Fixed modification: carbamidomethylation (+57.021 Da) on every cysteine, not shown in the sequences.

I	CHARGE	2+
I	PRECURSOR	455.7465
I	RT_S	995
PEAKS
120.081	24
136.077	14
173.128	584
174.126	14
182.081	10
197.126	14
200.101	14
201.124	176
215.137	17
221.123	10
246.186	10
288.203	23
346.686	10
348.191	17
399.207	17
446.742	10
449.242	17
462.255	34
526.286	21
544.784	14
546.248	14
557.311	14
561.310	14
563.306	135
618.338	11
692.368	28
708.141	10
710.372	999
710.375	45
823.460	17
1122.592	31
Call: SIFTESVK, 0.98
Elemental formula: C41H67N9O14; Monoisotopic mass: 909.4807 Da; Intensity explained: 87%; Cleavages seen: 4 of 7; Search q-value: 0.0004; Neutral mass: 909.478 Da
Fragment matches: {"120.081": "imm F", "173.128": "a2", "201.124": "b2", "346.686": "y6-H2O^2", "348.191": "b3", "446.742": "parent-H2O^2", "449.242": "b4", "462.255": "y4", "563.306": "y5", "692.368": "y6-H2O", "710.372": "y6", "823.460": "y7"}

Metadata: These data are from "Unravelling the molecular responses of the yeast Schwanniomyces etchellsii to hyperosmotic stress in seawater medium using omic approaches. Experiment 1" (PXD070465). Experimental condition: organism: Schwanniomyces etchellsii; strain: CECT 11406; material: yeast cells. Cleaved with trypsin. What were the spectra measured on? TripleTOF 6600+.